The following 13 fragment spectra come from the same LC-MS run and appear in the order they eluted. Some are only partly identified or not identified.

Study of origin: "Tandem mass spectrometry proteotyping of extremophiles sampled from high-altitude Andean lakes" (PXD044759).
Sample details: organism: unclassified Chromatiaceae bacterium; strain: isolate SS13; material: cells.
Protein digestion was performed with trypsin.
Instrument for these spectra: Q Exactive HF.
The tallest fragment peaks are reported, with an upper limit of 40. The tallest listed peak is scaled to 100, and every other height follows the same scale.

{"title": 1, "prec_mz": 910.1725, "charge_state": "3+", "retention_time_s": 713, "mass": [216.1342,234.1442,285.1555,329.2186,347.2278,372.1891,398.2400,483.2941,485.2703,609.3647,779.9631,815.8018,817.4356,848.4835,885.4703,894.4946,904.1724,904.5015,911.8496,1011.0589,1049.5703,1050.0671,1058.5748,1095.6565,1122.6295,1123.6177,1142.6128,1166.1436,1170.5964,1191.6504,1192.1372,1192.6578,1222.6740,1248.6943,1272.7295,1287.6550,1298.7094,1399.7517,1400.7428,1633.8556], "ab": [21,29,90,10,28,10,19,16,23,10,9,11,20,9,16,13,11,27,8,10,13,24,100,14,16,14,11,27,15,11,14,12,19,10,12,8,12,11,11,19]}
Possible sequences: no confident match

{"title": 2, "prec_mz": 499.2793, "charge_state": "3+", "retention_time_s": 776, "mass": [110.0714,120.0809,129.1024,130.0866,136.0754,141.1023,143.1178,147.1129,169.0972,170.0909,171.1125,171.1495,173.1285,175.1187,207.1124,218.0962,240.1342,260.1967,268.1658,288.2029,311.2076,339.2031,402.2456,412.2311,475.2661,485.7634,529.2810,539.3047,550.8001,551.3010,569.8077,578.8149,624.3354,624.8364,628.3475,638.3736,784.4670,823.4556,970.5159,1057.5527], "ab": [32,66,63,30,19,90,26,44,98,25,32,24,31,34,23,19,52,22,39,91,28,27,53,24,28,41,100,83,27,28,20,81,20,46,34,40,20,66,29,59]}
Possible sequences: {"APAVVSFGQVHGGIR with an M+1 precursor": "99%"}
Molecular formula: C67H107N21O18
Explained intensity: 74%
Bond coverage: 12 of 14
Stretches of unproven order: G8-Q9
Peaks accounted for:
- Imm-H, 110.07
- Imm-F, 120.08
- a2, 141.10
- int. AV-CO, 143.12
- b2, 169.10
- int. AV, 171.11
- y1, 175.12
- b3, 240.13
- int. PAV, 268.17
- y2, 288.20
- a4, 311.21
- b4, 339.20
- y4, 402.25
- y8++, 412.23
- y14+++, 475.27
- y9++, 485.76
- y10++, 529.28
- y5, 539.30
- y11-H2O++, 569.81
- y11++, 578.81
- y12++, 628.35
- y6, 638.37
- y8, 823.46
- y9, 970.52
- y10, 1057.55

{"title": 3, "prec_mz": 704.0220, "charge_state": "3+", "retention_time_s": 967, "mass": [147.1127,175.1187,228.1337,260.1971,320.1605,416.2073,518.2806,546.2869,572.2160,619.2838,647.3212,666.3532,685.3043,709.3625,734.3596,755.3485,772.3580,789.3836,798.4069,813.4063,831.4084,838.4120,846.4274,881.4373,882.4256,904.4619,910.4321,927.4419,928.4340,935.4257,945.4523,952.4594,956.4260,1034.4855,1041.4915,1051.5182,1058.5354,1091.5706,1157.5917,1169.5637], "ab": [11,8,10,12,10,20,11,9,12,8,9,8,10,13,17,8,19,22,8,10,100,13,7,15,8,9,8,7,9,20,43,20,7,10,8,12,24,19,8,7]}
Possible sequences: {"VGYINNQYVLNPSEEELK with an M+1 precursor": "99%"}
Molecular formula: C94H145N23O32
Explained intensity: 72%
Bond coverage: 11 of 17
Stretches of unproven order: V1-Y3, I4-Q7
Peaks accounted for:
- y1, 147.11
- int. IN, 228.13
- y2, 260.20
- b3, 320.16
- y7++, 416.21
- y4, 518.28
- int. PSEEE, 572.22
- y5, 647.32
- int. PSEEEL, 685.30
- y6, 734.36
- b7-NH3, 772.36
- b7, 789.38
- y7-H2O, 813.41
- y7, 831.41
- y8-H2O, 927.44
- y8-NH3, 928.43
- b8-NH3, 935.43
- y8, 945.45
- b8, 952.46
- b9-NH3, 1034.49
- b9, 1051.52
- y9, 1058.54
- y10, 1157.59

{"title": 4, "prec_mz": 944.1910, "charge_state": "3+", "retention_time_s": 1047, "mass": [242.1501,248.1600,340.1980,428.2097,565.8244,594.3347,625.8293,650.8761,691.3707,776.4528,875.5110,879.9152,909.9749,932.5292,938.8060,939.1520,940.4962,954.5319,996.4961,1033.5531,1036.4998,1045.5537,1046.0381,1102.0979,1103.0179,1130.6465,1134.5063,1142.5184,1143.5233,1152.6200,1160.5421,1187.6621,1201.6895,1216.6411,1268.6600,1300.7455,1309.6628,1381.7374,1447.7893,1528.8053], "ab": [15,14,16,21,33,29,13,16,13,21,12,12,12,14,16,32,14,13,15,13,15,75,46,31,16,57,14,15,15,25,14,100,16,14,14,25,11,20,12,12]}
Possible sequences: {"AGLADPNKPIGSFLFLGPTGVGKTELTK with an M+2 precursor": "90%"}
Molecular formula: C130H210N32O38
Explained intensity: 53%
Bond coverage: 11 of 27
Stretches of unproven order: A1-L3, A4-D5, P6-F13, P18-T19, G22-L26, T27-K28
Peaks accounted for:
- b3, 242.15
- y2, 248.16
- int. PNK, 340.20
- b5, 428.21
- y11++, 565.82
- y12++, 594.33
- b13-H2O++, 625.83
- y13++, 650.88
- b14++, 691.37
- y7, 776.45
- y8, 875.51
- y9, 932.53
- b19-NH3++, 940.50
- y11, 1130.65
- y12, 1187.66
- b13, 1268.66
- y13, 1300.75
- b14, 1381.74
- y14, 1447.79
- b15, 1528.81

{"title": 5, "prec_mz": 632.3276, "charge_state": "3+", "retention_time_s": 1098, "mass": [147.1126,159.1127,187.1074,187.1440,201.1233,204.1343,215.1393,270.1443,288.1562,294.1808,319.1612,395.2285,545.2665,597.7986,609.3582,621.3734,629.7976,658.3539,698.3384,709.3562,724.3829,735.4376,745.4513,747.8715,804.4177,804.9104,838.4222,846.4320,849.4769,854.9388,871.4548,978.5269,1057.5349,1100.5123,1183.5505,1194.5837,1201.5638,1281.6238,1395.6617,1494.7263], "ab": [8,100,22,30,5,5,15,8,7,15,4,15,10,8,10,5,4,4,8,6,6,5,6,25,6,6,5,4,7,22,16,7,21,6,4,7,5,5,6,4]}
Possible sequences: {"DVALVNSHWFDTITFK with an M+2 precursor": "99%"}
Molecular formula: C89H129N21O25
Explained intensity: 40%
Bond coverage: 12 of 15
Stretches of unproven order: D1-A3, T12-I13
Peaks accounted for:
- y1, 147.11
- a2, 187.11
- y2, 294.18
- y3, 395.23
- y9++, 597.80
- y5, 609.36
- y11++, 698.34
- y6, 724.38
- y12++, 747.87
- y13++, 804.42
- y7, 871.45
- y8, 1057.53
- y9, 1194.58
- y10, 1281.62
- y11, 1395.66
- y12, 1494.73

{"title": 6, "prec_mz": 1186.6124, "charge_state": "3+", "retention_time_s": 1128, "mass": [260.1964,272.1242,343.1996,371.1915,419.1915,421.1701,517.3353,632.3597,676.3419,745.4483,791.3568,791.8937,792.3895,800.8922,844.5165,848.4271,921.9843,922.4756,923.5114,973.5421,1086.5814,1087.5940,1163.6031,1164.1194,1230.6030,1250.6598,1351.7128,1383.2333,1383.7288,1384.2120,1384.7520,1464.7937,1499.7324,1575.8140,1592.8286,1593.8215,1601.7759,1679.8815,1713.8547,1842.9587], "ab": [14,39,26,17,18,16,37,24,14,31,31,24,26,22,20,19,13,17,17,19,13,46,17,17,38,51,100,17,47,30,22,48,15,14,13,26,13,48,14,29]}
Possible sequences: {"VDGVFSADPVKDPTATLYSQLTYNEVLDKELK with an M+2 precursor": "99%"}
Molecular formula: C160H251N37O54
Explained intensity: 88%
Bond coverage: 20 of 31
Stretches of unproven order: V1-G3, F5-A7, P9-D12, P13-A15, K29-E30, L31-K32
Peaks accounted for:
- y2, 260.20
- b3, 272.12
- a4, 343.20
- b4, 371.19
- int. DGVF, 419.19
- int. FSAD, 421.17
- y4, 517.34
- y5, 632.36
- b7, 676.34
- y6, 745.45
- b8, 791.36
- b16-H2O++, 791.89
- b16-NH3++, 792.39
- b16++, 800.89
- y7, 844.52
- b17-H2O++, 848.43
- y15++, 921.98
- y8, 973.54
- y9, 1087.59
- y20++, 1163.60
- b12, 1230.60
- y10, 1250.66
- y11, 1351.71
- y24++, 1383.23
- y24++ 13C, 1383.73
- y12, 1464.79
- b15, 1499.73
- y13-NH3, 1575.81
- y13, 1592.83
- y13 13C, 1593.82
- y14, 1679.88
- b17, 1713.85
- y15, 1842.96

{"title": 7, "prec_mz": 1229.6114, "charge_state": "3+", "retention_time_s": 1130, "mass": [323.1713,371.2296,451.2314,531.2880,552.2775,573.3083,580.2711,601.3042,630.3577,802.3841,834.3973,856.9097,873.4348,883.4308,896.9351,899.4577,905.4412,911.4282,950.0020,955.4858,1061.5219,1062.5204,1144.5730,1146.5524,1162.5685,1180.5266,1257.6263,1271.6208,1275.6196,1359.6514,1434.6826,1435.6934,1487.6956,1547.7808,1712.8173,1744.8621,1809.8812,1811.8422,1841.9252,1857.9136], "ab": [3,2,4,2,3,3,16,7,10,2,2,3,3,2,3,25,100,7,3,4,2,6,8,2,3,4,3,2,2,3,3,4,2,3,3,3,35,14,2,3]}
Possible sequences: {"LEGVAMPTGVTTNYINTIPPQQEPAYPGDVNLER with an M+2 precursor": "85%", "none of these": "15%"}
Molecular formula: C162H254N42O54S
Explained intensity: 79%
Bond coverage: 13 of 33
Stretches of unproven order: L1-M6, P7-V10, T11-N13, N16-I18, P20-Q21, E23-A25, P27-D29, N31-R34
Peaks accounted for:
- int. PPQ, 323.17
- int. PPQQ, 451.23
- y4, 531.29
- a6, 573.31
- int. PPQQE, 580.27
- b6, 601.30
- y5, 630.36
- y15++, 856.91
- y16-NH3++, 896.94
- y8, 899.46
- y16++, 905.44
- b10, 955.49
- y9, 1062.52
- b13, 1271.62
- y12, 1359.65
- b14, 1434.68
- b14 13C, 1435.69
- y13, 1487.70
- b15, 1547.78
- y15, 1712.82
- b17-H2O, 1744.86
- y16, 1809.88
- b18-H2O, 1857.91

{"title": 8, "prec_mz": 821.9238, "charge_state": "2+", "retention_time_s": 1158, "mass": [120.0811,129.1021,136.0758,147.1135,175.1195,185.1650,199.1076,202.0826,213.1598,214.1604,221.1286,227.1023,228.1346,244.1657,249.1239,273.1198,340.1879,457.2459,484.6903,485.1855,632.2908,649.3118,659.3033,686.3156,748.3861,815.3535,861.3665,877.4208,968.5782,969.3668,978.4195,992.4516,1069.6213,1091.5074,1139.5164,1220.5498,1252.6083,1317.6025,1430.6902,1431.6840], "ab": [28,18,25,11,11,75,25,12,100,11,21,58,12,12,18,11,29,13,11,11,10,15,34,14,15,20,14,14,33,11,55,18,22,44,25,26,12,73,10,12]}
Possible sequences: {"LVLPEIYENN[Deamidated]YFK": "70%", "LVLPEIYEN[Deamidated]NYFK": "25%"}
Positional isomers that this scan does not fully resolve.
Peaks accounted for (first sequence):
- Imm-F, 120.08
- y1-H2O, 129.10
- Imm-Y, 136.08
- y1, 147.11
- a2, 185.17
- int. PE-CO, 199.11
- b2, 213.16
- int. PE, 227.10
- int. LPE, 340.19
- y3, 457.25
- int. PEIYE, 632.29
- y10++, 659.30
- y5, 686.32
- y6, 815.35
- y7, 978.42
- y8, 1091.51
- y9, 1220.55
- y10, 1317.60
- y11, 1430.69
- y11 13C, 1431.68

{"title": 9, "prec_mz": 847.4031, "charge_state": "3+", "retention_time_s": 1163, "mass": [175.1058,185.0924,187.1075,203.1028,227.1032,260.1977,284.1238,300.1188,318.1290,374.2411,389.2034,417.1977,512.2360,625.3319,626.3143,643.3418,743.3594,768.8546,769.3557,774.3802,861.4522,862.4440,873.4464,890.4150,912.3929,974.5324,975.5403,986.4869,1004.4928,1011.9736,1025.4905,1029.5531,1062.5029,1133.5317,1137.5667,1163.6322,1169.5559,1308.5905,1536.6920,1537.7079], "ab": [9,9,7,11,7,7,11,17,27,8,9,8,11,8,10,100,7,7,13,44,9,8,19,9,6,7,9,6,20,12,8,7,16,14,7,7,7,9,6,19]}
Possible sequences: {"TTDVTGSVELPEGVEMVMPGDNLK with a sodium ion in place of a proton (+21.982 Da) (unlocalised)": "90%"}
Peaks accounted for:
- a2, 175.11
- b2-H2O, 185.09
- int. SV, 187.11
- b2, 203.10
- y2, 260.20
- b3-H2O, 300.12
- b3, 318.13
- y3, 374.24
- a4, 389.20
- b4, 417.20
- y6-H2O, 625.33
- y6-NH3, 626.31
- y6, 643.34
- b8-H2O, 743.36
- y14++, 769.36
- y7, 774.38
- y8, 873.45
- b9, 890.42
- y9-H2O, 986.49
- y9, 1004.49
- y19++, 1011.97
- y20++, 1062.50
- y10, 1133.53
- y22++, 1169.56
- b13, 1308.59
- b15, 1536.69
- y14, 1537.71

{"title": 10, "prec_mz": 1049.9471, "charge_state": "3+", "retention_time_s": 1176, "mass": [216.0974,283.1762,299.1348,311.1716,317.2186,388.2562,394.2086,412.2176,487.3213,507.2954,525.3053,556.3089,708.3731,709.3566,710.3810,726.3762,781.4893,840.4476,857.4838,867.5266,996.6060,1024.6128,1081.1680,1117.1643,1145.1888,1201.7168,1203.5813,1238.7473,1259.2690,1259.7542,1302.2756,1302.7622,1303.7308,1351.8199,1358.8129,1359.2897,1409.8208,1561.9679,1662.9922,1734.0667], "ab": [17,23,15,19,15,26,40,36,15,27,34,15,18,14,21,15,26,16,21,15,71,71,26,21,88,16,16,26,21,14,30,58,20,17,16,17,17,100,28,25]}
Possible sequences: {"GGTITISNIGAIGGTVATPIINKPEVAIVALGK with an M+2 precursor": "85%", "GGTITISN[Deamidated]IGAIGGTVATPIINKPEVAIVALGK with an M+1 precursor": "10%"}
Deamidation and a 13C precursor both add about 1 Da.
Molecular formula: C141H245N37O43
Explained intensity: 68%
Bond coverage: 16 of 32
Stretches of unproven order: G1-T3, I4-T5, S7-N8, G10-A11, G13-V16, P19-I20, N22-K23, P24-I28, L31-K33
Peaks accounted for (first sequence):
- b3, 216.10
- b4-H2O, 311.17
- y3, 317.22
- y4, 388.26
- b5-H2O, 412.22
- y5, 487.32
- b6-H2O, 525.31
- b8-H2O, 726.38
- y15++, 781.49
- b9-NH3, 840.45
- b9, 857.48
- y17++, 867.53
- y10, 996.61
- y21++, 1024.61
- y22++, 1081.17
- y24++, 1145.19
- y25++, 1201.72
- y12, 1238.75
- y27++, 1302.28
- y13, 1351.82
- y28++, 1358.81
- y15, 1561.97
- y16, 1662.99
- y17, 1734.07

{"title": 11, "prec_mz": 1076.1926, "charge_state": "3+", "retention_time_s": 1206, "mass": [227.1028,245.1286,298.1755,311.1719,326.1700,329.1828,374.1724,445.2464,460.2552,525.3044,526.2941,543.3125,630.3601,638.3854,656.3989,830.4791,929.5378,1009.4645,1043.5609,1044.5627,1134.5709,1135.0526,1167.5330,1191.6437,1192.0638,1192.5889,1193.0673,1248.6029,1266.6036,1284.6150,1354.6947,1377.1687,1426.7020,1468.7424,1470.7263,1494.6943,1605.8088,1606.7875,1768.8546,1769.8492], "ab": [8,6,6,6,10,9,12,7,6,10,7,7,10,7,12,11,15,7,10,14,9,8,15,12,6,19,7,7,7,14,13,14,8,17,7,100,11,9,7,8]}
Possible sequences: {"FPEVN[Deamidated]AAIDGDDIVYHNYFDVSIAVSTPR with an M+1 precursor": "50%", "FPEVNAAIDGDDIVYHNYFDVSIAVSTPR with an M+2 precursor": "35%"}
Deamidation and a 13C precursor both add about 1 Da.
Peaks accounted for (first sequence):
- b2, 245.13
- int. PEV, 326.17
- b3, 374.17
- y4, 460.26
- y6, 630.36
- y8, 830.48
- y9, 929.54
- b18-NH3++, 1009.46
- y10, 1044.56
- y20++, 1134.57
- y11, 1191.64
- y21++, 1192.06
- y22++, 1248.60
- y12, 1354.69
- y25++, 1377.17
- y26++, 1426.70
- y13, 1468.74
- y14, 1605.81
- y15, 1768.85
- y15 13C, 1769.85

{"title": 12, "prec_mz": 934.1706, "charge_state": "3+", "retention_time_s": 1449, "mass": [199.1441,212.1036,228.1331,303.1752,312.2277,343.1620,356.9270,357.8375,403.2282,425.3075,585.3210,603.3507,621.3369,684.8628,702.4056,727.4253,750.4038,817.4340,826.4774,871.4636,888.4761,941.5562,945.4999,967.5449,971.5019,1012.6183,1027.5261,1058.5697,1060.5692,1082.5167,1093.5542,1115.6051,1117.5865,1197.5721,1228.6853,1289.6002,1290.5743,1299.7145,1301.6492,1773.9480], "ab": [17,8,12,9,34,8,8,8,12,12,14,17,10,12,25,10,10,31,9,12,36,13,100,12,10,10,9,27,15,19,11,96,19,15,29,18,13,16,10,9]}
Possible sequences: {"VVVIGGGMVGTNAAQM[Oxidation]ALGLGADVTVLDR": "45%", "VVVIGGGM[Oxidation]VGTNAAQMALGLGADVTVLDR": "45%"}
Positional isomers that this scan does not fully resolve.
Peaks accounted for (first sequence):
- b2, 199.14
- int. IGG, 228.13
- int. VVI, 312.23
- int. GADV, 343.16
- y3, 403.23
- y5, 603.35
- y6, 702.41
- y7, 817.43
- y8-NH3, 871.46
- y8, 888.48
- y9, 945.50
- y10, 1058.57
- y11, 1115.61
- y12, 1228.69
- y13, 1299.71
- y27++, 1301.65

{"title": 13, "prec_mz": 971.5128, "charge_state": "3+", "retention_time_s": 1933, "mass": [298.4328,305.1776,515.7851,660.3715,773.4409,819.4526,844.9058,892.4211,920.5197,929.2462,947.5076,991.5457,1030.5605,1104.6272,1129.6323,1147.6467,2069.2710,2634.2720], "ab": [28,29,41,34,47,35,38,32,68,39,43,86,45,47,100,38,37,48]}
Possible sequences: {"VHIINLEQTVPMMNDALAFIQQVSAK with an M+2 precursor": "75%", "VHIINLEQTVPMMN[Deamidated]DALAFIQQVSAK with an M+1 precursor": "15%"}
Deamidation and a 13C precursor both add about 1 Da.
Peaks accounted for (first sequence):
- y3, 305.18
- b9-H2O++, 515.79
- y6, 660.37
- y7, 773.44
- b7, 819.45
- y8, 920.52
- b8, 947.51
- y9, 991.55
- b9-H2O, 1030.56
- y10, 1104.63
- b10-H2O, 1129.63
- b10, 1147.65